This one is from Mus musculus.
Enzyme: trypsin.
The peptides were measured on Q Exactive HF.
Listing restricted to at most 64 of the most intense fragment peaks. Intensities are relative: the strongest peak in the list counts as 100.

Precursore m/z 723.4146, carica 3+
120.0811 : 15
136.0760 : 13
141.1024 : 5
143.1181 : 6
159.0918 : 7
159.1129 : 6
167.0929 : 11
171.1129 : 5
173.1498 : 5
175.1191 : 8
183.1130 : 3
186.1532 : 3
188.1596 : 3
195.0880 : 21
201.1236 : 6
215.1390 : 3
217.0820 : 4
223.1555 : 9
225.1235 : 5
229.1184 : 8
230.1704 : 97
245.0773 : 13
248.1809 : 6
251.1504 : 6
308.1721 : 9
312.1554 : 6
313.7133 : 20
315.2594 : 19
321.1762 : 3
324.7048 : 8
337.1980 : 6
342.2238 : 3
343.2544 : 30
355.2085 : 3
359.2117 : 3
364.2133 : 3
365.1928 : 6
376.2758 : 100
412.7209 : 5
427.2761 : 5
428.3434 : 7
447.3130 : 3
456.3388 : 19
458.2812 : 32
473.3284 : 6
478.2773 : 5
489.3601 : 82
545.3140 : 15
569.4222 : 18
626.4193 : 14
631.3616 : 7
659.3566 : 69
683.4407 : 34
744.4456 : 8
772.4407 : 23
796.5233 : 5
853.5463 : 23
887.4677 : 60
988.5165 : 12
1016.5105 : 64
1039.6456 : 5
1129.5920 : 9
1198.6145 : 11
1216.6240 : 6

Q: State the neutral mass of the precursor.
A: A neutral mass of 2167.222 Da follows from (m/z − 1.00728) × 3.

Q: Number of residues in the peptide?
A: It contains 16 residues.

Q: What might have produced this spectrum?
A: {"[+229.1629]-IDSNLDELSVGLGHLK[+229.1629]": "firm"}

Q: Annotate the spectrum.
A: 143.12 is int. GL-CO | 167.09 is int. GH-CO | 171.11 is int. GL | 183.11 is int. LS-H2O | 195.09 is int. GH | 201.12 is int. LS | 217.08 is int. DE-CO | 223.16 is int. HL-CO | 229.12 is int. LD | 230.17 is intact tag | 245.08 is int. DE | 251.15 is int. HL | 308.17 is int. LGH | 313.71 is y3++ | 315.26 is a1 | 342.22 is y4++ | 343.25 is b1 | 365.19 is int. GLGH | 376.28 is y1 | 427.28 is y6++ | 458.28 is b2 | 489.36 is y2 | 545.31 is b3 | 626.42 is y3 | 631.36 is a4 | 659.36 is b4 | 683.44 is y4 | 744.45 is a5 | 772.44 is b5 | 796.52 is y5 | 853.55 is y6 | 887.47 is b6 | 988.52 is a7 | 1016.51 is b7 | 1039.65 is y8 | 1129.59 is b8 | 1198.61 is b9-H2O | 1216.62 is b9